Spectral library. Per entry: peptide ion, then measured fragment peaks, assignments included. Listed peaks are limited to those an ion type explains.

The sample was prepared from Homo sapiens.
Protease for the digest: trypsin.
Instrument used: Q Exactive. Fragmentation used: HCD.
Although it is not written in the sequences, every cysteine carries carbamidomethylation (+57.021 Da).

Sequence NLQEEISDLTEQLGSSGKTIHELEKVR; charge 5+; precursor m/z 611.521
101.071:17.2 (Imm-Q)
102.055:8.9 (Imm-E)
175.119:5.2 (y1)
183.112:6.2 (int(IS-18))
197.128:5.3 (int(LT-18))
200.139:32.9 (a2)
201.123:11.6 (int(IS))
203.066:8.5 (int(SD))
203.102:11.5 (int(TE-28))
215.138:5.8 (int(LT))
228.134:12.6 (b2)
231.097:13.6 (int(TE))
240.098:9.9 (int(QE-18))
258.108:17.0 (int(QE))
316.150:5.0 (int(ISD))
356.192:14.0 (b3)
359.155:15.4 (int(TEQ))
387.150:11.6 (int(QEE))
402.282:5.9 (y3)
455.758:11.0 (y7^2)
485.235:14.2 (b4)
514.285:18.4 (y14^3)
531.324:6.2 (y4)
551.980:13.6 (y15^3)
594.665:10.5 (y16^3)
597.249:9.6 (b5-17)
614.276:38.6 (b5)
637.680:15.2 (y17^3)
644.407:10.4 (y5)
655.381:8.2 (y11^2)
671.362:42.4 (y18^3)
698.898:16.2 (y12^2)
709.057:12.1 (y19^3)
710.335:5.6 (b6-17)
727.359:16.4 (b6)
742.413:19.7 (y13^2)
747.398:8.0 (y20^3)
761.917:7.0 (y14-18^2)
770.923:100.0 (y14^2)
773.449:13.5 (y6)
776.410:14.4 (y21^3)
827.465:61.1 (y15^2)
882.485:6.7 (y16-18^2)
882.984:17.5 (y16-17^2)
891.494:22.9 (y16^2)
910.507:17.3 (y7)
911.406:5.1 (b8-18)
929.417:14.5 (b8)
956.016:15.0 (y17^2)
1006.539:11.9 (y18^2)
1124.639:8.3 (y9)
Match confidence: 99%

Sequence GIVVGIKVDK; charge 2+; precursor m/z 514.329
129.102:79.2 (y1-18)
130.086:16.3 (y1-17)
143.118:92.7 (a2)
147.113:30.1 (y1)
171.112:69.6 (b2)
262.139:8.6 (y2)
270.181:57.4 (b3)
299.207:6.2 (int(GIK))
330.207:5.5 (y6^2)
341.253:6.5 (a4)
361.207:13.4 (y3)
369.250:6.3 (b4)
379.741:19.1 (y7^2)
398.275:20.3 (int(VGIK))
429.275:22.6 (y8^2)
489.303:21.0 (y4)
602.388:10.5 (y5)
641.395:5.7 (y6-18)
659.406:100.0 (y6)
758.475:79.4 (y7)
857.542:46.5 (y8)
Match confidence: 99%